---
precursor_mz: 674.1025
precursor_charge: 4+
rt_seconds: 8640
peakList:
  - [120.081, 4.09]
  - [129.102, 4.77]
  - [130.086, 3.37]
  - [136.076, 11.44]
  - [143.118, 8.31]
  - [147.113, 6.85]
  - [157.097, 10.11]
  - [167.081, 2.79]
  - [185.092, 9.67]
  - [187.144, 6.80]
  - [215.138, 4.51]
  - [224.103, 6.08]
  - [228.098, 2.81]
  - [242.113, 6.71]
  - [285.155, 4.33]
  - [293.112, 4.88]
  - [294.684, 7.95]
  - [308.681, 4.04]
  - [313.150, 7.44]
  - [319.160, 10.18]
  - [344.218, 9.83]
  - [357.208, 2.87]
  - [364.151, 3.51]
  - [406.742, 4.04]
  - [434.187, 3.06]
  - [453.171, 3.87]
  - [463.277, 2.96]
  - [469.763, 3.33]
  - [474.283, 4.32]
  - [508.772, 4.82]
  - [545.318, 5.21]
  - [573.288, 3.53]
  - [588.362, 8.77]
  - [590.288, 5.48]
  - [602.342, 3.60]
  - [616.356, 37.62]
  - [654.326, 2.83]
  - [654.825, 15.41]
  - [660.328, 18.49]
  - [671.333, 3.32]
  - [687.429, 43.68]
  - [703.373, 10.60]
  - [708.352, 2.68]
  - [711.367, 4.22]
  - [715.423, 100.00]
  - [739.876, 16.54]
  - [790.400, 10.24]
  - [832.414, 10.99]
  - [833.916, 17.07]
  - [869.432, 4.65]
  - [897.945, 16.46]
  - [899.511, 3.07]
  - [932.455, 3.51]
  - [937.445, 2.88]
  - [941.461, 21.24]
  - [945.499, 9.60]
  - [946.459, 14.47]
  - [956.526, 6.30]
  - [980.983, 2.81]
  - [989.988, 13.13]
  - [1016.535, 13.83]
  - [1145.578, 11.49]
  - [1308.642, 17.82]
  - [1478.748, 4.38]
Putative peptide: GLFRAAVPSGASTGIYEALELRDGDK (confidence 99%)
Intensity explained: 88%
Bonds covered: 21 of 25
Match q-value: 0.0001
Protein match: Gamma-enolase (ENO2, P09104)
Protein positions: 29-54
Precursor neutral mass: 2692.381 Da
Order not shown by the fragments: G1-R4, G24-D25
Peak labels:
mz,ion
147.113,y1
319.160,y3
434.187,y4
590.288,y5
703.373,y6
832.414,y7
945.499,y8
1016.535,y9
508.772,y9^2
1145.578,y10
573.288,y10^2
1308.642,y11
654.825,y11^2
711.367,y12^2
1478.748,y13
739.876,y13^2
790.400,y14^2
833.916,y15^2
869.432,y16^2
897.945,y17^2
941.461,y18^2
989.988,y19^2
660.328,y19^3
474.283,b4
545.318,b5
616.356,b6
308.681,b6^2
715.423,b7
406.742,b8^2
899.511,b9
956.526,b10
129.102,y1-18
130.086,y1-17
932.455,y18-18^2
980.983,y19-18^2
469.763,b10-18^2
143.118,a2
588.362,a6
687.429,a7
157.097,internal PS-28
167.081,internal PS-18
185.092,internal PS
224.103,internal PSG-18
242.113,internal PSG
293.112,internal YE
313.150,internal PSGA
364.151,internal YEA
120.081,imm. F
136.076,imm. Y

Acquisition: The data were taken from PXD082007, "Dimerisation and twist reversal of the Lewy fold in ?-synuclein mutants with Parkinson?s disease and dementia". The biological source of the sample is Homo sapiens. Recorded for this sample: material: brain; extract: sarkosyl-insoluble fraction; method: label-free LC-MS/MS, Q Exactive Plus. Digestion of the proteins employed trypsin. Frag. method: HCD.